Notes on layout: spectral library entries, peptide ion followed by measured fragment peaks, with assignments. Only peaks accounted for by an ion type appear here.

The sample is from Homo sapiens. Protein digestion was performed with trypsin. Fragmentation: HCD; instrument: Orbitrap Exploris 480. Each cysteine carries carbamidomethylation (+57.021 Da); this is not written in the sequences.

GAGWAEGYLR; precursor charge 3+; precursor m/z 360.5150
136.08|100(immonium Y) 288.20|85(y2) 175.12|61(y1) 508.29|45(y4) 444.19|45(internal GWAE) 451.27|32(y3) 193.10|26(internal GY-CO) 271.18|15(y2-NH3)
226.14|12(y3++) 158.09|9(a3) 629.27|7(b7) 221.09|5(internal GY) 491.26|4(y4-NH3) 144.60|4(y2++) 129.07|3(b2) 434.24|3(y3-NH3)
572.25|3(b6)
Probability: 90%